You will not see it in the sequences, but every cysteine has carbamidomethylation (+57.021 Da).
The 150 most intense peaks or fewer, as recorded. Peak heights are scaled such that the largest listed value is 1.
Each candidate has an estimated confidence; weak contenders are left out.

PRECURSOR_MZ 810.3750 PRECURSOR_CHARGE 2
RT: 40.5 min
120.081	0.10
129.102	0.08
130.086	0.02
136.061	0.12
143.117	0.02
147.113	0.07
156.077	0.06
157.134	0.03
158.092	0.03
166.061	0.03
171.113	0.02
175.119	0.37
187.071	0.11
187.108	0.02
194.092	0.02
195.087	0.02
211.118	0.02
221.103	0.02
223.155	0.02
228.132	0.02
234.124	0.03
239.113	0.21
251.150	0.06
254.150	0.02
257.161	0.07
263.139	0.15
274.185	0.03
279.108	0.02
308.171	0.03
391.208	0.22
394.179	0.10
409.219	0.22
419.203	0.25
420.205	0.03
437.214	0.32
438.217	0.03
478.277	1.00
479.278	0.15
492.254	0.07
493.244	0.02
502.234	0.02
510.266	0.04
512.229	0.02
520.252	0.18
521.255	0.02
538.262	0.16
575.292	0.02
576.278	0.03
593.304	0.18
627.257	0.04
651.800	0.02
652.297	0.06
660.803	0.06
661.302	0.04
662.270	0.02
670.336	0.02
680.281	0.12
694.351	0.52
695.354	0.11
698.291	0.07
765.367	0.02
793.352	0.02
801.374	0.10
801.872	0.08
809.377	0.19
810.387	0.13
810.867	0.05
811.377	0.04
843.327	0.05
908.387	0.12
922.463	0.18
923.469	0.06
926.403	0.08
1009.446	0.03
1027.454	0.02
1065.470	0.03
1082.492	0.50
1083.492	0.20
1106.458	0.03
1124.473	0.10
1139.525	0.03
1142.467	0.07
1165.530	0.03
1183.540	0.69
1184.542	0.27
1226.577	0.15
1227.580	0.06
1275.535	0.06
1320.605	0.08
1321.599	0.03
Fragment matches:
175.12 y1 +R
274.19 y2 +V
478.28 y4 +GF
593.30 y5 +N[Deamidated]
694.35 y6 +T
922.46 y8 +LD
1082.49 y9 +C
1183.54 y10 +T
1320.61 y11 +H
660.80 y11^2
187.07 b2 +EG
437.21 b4 +IH
538.26 b5 +T
698.29 b6 +C
926.40 b8 +LD
1027.45 b9 +T
1142.47 b10 +N[Deamidated]
158.09 y1-NH3
257.16 y2-NH3
576.28 y5-NH3
1065.47 y9-NH3
1165.53 y10-H2O
651.80 y11-H2O^2
419.20 b4-H2O
520.25 b5-H2O
680.28 b6-H2O
908.39 b8-H2O
1009.45 b9-H2O
1124.47 b10-H2O
409.22 a4
510.27 a5
801.37 parent-H2O^2
143.12 GI-CO internal
171.11 GI internal
211.12 HT-CO internal
221.10 HT-H2O internal
223.16 IH-CO internal
239.11 HT internal
251.15 IH internal
308.17 GIH internal
512.23 IHTC internal
120.08 imm. F
420.21 b4-H2O 13C
438.22 b4 13C
479.28 y4 13C
521.26 b5-H2O 13C
661.30 y11^2 13C
695.35 y6 13C
801.87 parent-H2O^2 13C
923.47 y8 13C
1083.49 y9 13C
1184.54 y10 13C
1321.60 y11 13C
Top candidate: EGIHTCLDTN[Deamidated]GFVR [0.99]
PTMs: deamidation on N10; Calculated mass: 1618.7410 Da; Intensity explained: 77%; Bonds covered: 10 of 13; Protein's organism: Escherichia coli

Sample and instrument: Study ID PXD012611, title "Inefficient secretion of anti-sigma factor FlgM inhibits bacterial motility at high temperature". Organism(s): Escherichia coli. Sample conditions: run type: fraction series; material: cells; pool: peptides of all growth temperatures (37°C and 42°C); extract: high pH reversed-phase peptide fraction. Enzyme: trypsin. Spectra from Q Exactive.